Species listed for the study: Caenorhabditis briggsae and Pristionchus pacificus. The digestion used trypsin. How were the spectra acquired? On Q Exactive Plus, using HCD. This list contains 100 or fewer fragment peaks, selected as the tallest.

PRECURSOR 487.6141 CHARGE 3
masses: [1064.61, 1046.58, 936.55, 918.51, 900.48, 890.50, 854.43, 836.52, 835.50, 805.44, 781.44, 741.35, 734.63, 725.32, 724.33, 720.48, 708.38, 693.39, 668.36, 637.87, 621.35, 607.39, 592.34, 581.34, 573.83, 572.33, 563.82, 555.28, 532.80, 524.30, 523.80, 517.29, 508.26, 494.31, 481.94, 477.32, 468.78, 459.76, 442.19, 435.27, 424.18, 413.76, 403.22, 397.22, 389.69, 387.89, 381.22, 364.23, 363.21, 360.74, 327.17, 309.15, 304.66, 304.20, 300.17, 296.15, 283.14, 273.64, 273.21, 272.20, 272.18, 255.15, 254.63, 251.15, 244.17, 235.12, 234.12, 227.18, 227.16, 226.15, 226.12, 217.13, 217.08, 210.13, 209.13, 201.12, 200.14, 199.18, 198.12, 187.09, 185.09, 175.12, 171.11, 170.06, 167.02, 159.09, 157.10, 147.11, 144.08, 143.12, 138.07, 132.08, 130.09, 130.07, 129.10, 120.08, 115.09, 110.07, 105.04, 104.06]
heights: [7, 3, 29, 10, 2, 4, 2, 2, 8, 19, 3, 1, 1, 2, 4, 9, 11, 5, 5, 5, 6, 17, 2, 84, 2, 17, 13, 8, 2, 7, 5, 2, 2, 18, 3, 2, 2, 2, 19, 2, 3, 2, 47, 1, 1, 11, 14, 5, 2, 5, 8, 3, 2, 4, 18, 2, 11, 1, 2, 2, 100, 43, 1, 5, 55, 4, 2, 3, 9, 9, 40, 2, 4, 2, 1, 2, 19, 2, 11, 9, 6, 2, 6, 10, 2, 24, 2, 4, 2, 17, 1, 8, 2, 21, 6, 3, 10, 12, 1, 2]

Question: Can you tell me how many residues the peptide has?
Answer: It contains 12 residues.

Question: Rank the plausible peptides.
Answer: WLPQTDLLLHPK - confident

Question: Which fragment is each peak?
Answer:
110.07 H immonium
129.10 y1-H2O+
130.09 y1-NH3+
147.11 y1+
159.09 W immonium
198.12 internal-PQ-CO
199.18 internal-LL-CO
217.08 internal-TD
226.12 internal-PQ
226.15 y2-H2O+
227.18 internal-LL
235.12 internal-HP
244.17 y2+
251.15 internal-LH
272.18 a2+
300.17 b2+
304.20 y5++
309.15 internal-PQT-H2O
327.17 internal-PQT
360.74 y6++
363.21 y3-H2O+
364.23 internal-LLH
381.22 y3+
387.89 y10+++
397.22 b3+
442.19 internal-PQTD
468.78 y8++
477.32 internal-LLLH
481.94 precursor-NH3+++
494.31 y4+
508.26 b4-NH3+
523.80 y9-H2O++
524.30 y9-NH3++
532.80 y9++
555.28 internal-PQTDL
572.33 y10-H2O++
581.34 y10++
607.39 y5+
637.87 y11++
668.36 internal-PQTDLL
720.48 y6+
724.33 b6-NH3+
741.35 b6+
835.50 y7+
936.55 y8+
1064.61 y9+